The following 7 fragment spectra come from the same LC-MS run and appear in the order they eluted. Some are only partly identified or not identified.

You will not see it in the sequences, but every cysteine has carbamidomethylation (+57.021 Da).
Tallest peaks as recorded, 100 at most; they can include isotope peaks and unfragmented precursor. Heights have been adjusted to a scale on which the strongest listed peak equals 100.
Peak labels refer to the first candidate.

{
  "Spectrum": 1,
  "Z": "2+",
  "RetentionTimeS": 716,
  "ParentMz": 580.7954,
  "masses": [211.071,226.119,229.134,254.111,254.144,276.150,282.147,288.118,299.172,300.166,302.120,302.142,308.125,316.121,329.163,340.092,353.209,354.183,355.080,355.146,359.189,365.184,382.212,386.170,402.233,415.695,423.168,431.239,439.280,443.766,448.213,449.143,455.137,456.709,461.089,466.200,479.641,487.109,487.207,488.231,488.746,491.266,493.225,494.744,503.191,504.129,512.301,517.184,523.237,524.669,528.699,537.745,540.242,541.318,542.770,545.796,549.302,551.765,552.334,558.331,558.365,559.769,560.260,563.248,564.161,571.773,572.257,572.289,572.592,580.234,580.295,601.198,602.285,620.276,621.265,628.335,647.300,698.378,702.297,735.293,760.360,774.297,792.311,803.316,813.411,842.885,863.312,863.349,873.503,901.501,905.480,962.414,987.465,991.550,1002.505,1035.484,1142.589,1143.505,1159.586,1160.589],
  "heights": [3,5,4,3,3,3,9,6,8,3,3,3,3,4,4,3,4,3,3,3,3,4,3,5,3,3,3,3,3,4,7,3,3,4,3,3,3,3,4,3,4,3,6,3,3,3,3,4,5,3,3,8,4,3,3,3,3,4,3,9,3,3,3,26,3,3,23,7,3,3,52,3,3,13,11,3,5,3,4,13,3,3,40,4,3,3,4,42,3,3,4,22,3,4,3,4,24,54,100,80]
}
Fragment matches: none
Suggested sequence: unassigned

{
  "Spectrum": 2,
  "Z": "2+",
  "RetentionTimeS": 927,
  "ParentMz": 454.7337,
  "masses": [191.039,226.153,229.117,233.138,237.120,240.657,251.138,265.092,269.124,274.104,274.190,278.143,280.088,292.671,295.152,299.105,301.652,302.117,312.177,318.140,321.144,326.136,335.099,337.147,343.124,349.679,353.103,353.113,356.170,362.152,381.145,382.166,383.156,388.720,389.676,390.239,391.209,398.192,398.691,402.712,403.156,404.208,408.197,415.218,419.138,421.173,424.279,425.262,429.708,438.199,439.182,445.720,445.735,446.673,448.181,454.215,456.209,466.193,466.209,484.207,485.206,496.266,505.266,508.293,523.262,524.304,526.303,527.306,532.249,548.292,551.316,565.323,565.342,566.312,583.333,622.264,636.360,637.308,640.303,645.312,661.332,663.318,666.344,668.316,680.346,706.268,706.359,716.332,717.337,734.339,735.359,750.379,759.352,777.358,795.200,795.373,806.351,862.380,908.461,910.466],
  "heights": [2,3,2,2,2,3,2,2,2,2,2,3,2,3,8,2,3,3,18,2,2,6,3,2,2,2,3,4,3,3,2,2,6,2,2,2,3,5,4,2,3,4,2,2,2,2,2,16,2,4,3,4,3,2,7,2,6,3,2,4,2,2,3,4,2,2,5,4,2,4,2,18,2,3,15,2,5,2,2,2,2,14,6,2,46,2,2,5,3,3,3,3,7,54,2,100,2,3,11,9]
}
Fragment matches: y2 at 312.177 | y3 at 425.262 | y4 at 526.303 | y5 at 583.333 | y6 at 680.346 | y7 at 795.373 | y7++ at 398.192 | b2 at 229.117 | b3 at 326.136 | b4 at 383.156 | b5 at 484.207 | b7 at 734.339 | y2-NH3 at 295.152 | y4-H2O at 508.293 | y5-H2O at 565.323 | y5-NH3 at 566.312 | y6-NH3 at 663.318 | y7-H2O at 777.358 | y7-NH3++ at 389.676 | b5-H2O at 466.193 | b7-H2O at 716.332 | a5 at 456.209 | p-H2O++ at 445.720 | p at 908.461 | y7++ M+1 at 398.691 | b5 M+1 at 485.206 | b7-H2O M+1 at 717.337
Suggested sequence: LDD[Dehydrated]GTLHR, 80%; alternatively LDDGT[Dehydrated]LHR, 10%

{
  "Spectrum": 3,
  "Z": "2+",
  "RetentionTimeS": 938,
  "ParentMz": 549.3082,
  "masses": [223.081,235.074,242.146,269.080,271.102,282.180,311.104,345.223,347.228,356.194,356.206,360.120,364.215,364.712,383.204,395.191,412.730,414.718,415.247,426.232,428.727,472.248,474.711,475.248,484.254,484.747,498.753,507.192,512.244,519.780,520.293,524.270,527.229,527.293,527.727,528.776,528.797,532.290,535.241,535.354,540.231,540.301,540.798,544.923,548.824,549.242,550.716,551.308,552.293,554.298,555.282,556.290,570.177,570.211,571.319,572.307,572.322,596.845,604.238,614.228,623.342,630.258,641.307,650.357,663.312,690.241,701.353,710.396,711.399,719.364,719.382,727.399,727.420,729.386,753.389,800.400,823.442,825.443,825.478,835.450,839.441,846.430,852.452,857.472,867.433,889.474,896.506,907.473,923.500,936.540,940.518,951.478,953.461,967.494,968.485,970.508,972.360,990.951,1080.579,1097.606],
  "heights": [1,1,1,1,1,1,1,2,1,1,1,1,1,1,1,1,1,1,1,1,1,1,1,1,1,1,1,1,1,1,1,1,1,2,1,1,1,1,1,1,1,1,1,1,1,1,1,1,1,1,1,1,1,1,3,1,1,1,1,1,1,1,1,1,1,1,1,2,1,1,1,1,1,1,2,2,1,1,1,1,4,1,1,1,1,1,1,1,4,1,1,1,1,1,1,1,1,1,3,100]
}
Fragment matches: y3 at 345.223 | y5 at 571.319 | y6 at 727.420 | y6++ at 364.215 | b4 at 527.293 | b6 at 753.389 | b7 at 852.452 | b8 at 923.500 | y5-NH3 at 554.298 | y6-NH3 at 710.396 | y7-NH3 at 839.441 | y8-NH3 at 967.494 | y8-NH3++ at 484.254 | p-H2O++ at 540.301 | p-NH3++ at 540.798 | p at 1097.606 | y5 M+1 at 572.322 | y6-NH3 M+1 at 711.399
Suggested sequence: LQERPEVAR, 90%
Modifications: none; Intensity explained: 76%; Bonds covered: 5 of 8

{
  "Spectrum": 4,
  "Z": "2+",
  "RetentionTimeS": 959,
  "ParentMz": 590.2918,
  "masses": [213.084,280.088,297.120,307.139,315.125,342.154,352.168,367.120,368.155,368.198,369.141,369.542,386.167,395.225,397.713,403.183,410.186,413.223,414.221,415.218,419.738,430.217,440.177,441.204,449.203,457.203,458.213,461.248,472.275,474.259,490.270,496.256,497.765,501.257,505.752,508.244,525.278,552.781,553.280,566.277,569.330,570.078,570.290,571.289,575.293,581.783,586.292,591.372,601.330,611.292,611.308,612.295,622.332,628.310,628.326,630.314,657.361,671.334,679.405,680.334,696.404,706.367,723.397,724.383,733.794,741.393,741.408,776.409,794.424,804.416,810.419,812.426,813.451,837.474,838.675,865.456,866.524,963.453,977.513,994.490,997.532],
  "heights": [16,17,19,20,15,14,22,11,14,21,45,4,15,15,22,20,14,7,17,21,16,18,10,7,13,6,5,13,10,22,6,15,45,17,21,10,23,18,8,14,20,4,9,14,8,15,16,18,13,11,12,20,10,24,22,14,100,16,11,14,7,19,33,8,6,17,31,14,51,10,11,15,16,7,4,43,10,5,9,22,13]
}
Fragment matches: y3 at 413.223 | y6 at 723.397 | y7 at 794.424 | y7++ at 397.713 | y8 at 865.456 | b3 at 315.125 | b4 at 386.167 | b5 at 457.203 | b6 at 570.290 | y6-NH3 at 706.367 | y7-H2O at 776.409 | b3-H2O at 297.120 | b4-H2O at 368.155 | b4-NH3 at 369.141 | b5-NH3 at 440.177 | b7-H2O at 680.334 | p-NH3++ at 581.783
Suggested sequence: DAQAALQS[Dehydrated]THR, 30%

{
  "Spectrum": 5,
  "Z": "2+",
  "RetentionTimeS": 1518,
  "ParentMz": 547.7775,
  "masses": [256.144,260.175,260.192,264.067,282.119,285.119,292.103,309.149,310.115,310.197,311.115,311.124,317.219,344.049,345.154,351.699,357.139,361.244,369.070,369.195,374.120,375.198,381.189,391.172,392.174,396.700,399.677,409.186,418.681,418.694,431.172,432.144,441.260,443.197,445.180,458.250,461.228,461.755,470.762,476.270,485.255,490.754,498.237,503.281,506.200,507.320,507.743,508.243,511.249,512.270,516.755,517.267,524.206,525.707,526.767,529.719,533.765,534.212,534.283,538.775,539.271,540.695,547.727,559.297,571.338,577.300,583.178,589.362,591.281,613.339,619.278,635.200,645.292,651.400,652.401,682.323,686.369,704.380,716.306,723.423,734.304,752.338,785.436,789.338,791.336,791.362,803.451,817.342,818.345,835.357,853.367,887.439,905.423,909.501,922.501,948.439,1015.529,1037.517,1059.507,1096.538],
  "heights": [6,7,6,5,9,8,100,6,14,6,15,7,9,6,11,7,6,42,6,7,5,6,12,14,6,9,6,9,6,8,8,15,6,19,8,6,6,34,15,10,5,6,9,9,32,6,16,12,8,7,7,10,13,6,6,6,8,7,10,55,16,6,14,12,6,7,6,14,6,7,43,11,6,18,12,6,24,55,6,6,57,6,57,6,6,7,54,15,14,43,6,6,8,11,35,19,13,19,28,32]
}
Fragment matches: y2 at 260.192 | y3 at 361.244 | y4 at 476.270 | y5 at 589.362 | y6 at 704.380 | y7 at 803.451 | y8++ at 470.762 | y9 at 1037.517 | b3 at 292.103 | b4 at 391.172 | b5 at 506.200 | b6 at 619.278 | b7 at 734.304 | b8 at 835.357 | b9 at 948.439 | y5-H2O at 571.338 | y6-H2O at 686.369 | y7-H2O at 785.436 | y8-H2O at 922.501 | y8-H2O++ at 461.755 | b7-H2O at 716.306 | b8-H2O at 817.342 | p-H2O++ at 538.775 | b4 M+1 at 392.174 | b8-H2O M+1 at 818.345
Suggested sequence: GD[Dehydrated]HVDLDTLK, 40%; alternatively GDHVD[Dehydrated]LDTLK, 35%

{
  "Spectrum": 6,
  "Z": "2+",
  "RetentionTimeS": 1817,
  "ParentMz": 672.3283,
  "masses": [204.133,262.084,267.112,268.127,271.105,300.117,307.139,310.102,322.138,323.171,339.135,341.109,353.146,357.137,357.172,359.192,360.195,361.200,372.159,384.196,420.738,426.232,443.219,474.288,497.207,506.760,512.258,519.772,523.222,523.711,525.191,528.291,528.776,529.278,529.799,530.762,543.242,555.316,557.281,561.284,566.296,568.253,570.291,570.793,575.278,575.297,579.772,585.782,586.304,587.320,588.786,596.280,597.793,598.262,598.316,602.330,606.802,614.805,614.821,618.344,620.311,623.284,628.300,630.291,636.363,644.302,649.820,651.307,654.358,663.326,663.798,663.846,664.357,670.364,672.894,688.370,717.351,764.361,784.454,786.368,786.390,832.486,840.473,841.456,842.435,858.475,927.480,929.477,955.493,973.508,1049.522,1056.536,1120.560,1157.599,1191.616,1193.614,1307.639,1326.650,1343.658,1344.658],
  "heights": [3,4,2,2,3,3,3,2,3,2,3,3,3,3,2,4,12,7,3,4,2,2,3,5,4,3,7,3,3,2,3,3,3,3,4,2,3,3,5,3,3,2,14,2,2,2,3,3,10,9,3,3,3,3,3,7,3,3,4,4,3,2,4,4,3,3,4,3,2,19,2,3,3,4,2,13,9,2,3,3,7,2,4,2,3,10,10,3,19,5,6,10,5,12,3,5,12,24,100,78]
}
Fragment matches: y3 at 360.195 | y5 at 587.320 | y6 at 688.370 | y8 at 858.475 | y9 at 973.508 | y10 at 1056.536 | y10++ at 528.776 | y11 at 1157.599 | y12++ at 614.821 | y5-NH3 at 570.291 | y6-H2O at 670.364 | y8-H2O at 840.473 | y8-NH3 at 841.456 | y8-H2O++ at 420.738 | y9-H2O at 955.493 | y10-H2O++ at 519.772 | b4-H2O at 353.146 | b6-H2O at 525.191 | p-H2O++ at 663.326 | p at 1343.658 | internal TT[Dehydrated]D at 300.117 | internal TT[Dehydrated]DG at 357.137 | y10++ M+1 at 529.278 | p M+1 at 1344.658
Suggested sequence: DATT[Dehydrated]DGLTNLANR, 70%; alternatively DATTD[Dehydrated]GLTNLANR, 15%

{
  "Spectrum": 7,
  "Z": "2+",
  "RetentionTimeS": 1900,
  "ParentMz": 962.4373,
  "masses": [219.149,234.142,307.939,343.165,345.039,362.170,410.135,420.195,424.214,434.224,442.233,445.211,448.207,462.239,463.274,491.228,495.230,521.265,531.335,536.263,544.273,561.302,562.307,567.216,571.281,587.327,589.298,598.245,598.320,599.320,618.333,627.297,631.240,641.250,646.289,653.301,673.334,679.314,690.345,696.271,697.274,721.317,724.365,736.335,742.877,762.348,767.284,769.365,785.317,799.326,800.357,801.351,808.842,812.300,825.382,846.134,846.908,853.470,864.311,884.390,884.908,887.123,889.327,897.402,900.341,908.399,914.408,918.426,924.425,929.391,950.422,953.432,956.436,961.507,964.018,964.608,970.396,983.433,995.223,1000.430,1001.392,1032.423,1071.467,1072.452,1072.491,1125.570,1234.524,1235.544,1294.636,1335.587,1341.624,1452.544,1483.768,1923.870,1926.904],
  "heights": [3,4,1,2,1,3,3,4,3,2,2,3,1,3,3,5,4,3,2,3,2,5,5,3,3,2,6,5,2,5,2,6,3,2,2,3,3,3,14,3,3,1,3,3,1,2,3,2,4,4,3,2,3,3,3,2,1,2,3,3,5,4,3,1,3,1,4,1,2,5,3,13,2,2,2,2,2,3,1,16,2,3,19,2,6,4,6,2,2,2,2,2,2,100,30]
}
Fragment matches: y2 at 234.142 | y4 at 434.224 | y5 at 571.281 | y8 at 800.357 | y9 at 929.391 | y10 at 1000.430 | y11 at 1071.467 | y12 at 1234.524 | y13 at 1335.587 | y15++ at 799.326 | y17++ at 884.390 | b5 at 442.233 | b6 at 589.298 | b7 at 690.345 | b5-H2O at 424.214 | a6 at 561.302 | p-H2O++ at 953.432 | p at 1923.870
Suggested sequence: VGGIDFTYAAEGDGHEASK, 99%
Modifications: none; Intensity explained: 47%; Bonds covered: 12 of 18

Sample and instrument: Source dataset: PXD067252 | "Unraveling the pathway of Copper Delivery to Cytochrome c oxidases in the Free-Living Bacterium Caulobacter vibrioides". Sample: Caulobacter vibrioides NA1000. Experimental condition: strain: NA1000; material: whole cells. Proteolytic enzyme: trypsin. The measurements were made on timsTOF Pro.